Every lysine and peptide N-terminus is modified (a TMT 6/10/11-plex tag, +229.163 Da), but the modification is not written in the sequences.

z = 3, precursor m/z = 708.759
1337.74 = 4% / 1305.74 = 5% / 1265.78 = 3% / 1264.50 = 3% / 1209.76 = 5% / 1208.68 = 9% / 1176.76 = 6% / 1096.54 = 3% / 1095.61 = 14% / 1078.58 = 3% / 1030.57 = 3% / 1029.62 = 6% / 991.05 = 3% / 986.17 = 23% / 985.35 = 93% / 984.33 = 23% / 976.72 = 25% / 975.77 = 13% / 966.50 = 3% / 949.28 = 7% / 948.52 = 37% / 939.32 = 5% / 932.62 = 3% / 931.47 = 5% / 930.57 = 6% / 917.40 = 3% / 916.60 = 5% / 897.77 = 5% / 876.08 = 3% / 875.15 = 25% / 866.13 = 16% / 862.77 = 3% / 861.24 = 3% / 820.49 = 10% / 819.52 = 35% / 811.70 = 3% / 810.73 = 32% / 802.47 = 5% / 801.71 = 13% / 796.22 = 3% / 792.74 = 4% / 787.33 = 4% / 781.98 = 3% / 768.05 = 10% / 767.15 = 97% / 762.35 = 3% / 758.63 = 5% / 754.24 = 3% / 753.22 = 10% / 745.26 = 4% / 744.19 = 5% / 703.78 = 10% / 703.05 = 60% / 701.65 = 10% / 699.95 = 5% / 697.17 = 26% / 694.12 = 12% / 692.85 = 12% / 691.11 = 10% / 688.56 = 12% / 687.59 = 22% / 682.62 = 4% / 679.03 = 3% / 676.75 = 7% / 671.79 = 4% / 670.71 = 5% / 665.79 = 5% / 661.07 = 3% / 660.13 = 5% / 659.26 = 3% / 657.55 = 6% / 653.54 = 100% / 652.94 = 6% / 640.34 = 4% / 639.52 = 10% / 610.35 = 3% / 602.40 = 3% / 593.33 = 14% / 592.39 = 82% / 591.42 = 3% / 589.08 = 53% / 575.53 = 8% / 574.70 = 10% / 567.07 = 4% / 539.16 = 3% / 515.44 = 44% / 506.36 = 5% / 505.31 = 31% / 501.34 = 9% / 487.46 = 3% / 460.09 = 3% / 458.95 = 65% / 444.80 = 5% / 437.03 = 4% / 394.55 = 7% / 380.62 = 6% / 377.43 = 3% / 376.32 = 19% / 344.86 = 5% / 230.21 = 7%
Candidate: TKVELFENLSEK (prob. 99%)
Modified residues: only the fixed ones | Formula: C88[13C]12H165N18[15N]3O28 | Monoisotopic mass: 2123.2447 Da | Intensity explained: 60% | Bonds covered: 8 of 11 | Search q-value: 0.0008 | Protein: Dystonin (DST, Q03001) | Location: 4266-4277 | Observed mass: 2123.255 Da
Peaks accounted for: 376.32 y1+; 377.43 y1+ iso1; 458.95 b4++; 505.31 y2+; 506.36 y2+ iso1; 515.44 b5++; 589.08 b6++; 592.39 y3+; 593.33 y3+ iso1; 653.54 b7++; 701.65 b8-H2O++; 703.05 p-H2O+++; 767.15 b9++; 801.71 b10-H2O++; 810.73 b10++; 819.52 y5+; 820.49 y5+ iso1; 866.13 b11-H2O++; 875.15 b11++; 916.60 b4+; 930.57 y6-H2O+; 948.52 y6+; 1029.62 b5+; 1030.57 b5+ iso1; 1095.61 y7+; 1096.54 y7+ iso1; 1176.76 b6+; 1208.68 y8+; 1209.76 y8+ iso1; 1305.74 b7+; 1337.74 y9+

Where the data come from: Sample: Homo sapiens. Proteins were cut into peptides with trypsin. Spectra from Orbitrap Fusion Lumos, fragmentation method CID. Expect fragment mass errors of up to 0.5 m/z.